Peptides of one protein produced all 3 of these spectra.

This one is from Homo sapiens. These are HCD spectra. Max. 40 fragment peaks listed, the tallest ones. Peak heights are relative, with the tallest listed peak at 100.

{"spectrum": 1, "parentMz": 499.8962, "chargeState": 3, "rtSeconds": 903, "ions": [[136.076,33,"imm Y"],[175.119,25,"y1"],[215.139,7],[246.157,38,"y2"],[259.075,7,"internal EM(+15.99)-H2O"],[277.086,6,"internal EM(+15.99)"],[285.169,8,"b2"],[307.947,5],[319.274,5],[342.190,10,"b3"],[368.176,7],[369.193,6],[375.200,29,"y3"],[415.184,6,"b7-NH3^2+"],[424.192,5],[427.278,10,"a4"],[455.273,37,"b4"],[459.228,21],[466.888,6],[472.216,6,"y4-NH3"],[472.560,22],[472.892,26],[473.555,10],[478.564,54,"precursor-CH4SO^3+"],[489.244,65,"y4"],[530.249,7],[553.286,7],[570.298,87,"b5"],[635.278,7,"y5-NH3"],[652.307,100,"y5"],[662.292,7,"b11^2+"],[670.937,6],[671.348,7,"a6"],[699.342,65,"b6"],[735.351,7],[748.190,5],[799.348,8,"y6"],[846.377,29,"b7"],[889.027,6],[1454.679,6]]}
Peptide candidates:
* RQGLDEM(+15.99)YNEAR [confident, 99%]

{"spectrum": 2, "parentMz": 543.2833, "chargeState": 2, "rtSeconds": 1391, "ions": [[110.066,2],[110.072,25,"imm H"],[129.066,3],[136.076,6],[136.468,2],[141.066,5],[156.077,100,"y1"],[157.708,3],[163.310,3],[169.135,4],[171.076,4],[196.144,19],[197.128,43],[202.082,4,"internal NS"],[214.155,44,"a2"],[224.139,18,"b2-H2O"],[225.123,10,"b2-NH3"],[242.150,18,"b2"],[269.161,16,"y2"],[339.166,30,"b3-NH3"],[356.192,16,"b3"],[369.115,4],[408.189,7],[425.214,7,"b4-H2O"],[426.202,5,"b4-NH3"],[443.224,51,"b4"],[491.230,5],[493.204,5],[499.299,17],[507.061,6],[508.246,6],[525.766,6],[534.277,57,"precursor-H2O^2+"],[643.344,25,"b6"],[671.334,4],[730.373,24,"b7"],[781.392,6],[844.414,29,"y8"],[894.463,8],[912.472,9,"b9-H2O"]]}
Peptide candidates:
* QLNSTVSSLH [confident, 99%]

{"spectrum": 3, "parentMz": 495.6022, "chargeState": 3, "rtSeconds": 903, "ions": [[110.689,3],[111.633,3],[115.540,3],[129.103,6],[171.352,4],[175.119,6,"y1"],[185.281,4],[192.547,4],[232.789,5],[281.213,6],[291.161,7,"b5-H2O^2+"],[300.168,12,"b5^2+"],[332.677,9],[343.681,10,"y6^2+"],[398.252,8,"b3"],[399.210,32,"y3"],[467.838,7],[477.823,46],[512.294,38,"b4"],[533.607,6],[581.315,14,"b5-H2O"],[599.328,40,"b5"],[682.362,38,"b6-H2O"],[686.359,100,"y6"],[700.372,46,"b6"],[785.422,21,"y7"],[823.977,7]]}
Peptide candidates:
* RQLNSTVSSLHSR [confident, 99%]

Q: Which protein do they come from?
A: RUN and FYVE domain-containing protein 2 (RUFY2, Q8WXA3).

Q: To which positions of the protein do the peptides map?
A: RQLNSTVSSLHSR (214-226), QLNSTVSSLH (215-224), RQGLDEMYNEAR (291-302).

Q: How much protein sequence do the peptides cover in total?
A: The peptides cover 25 of the 606 residues, i.e. 4%.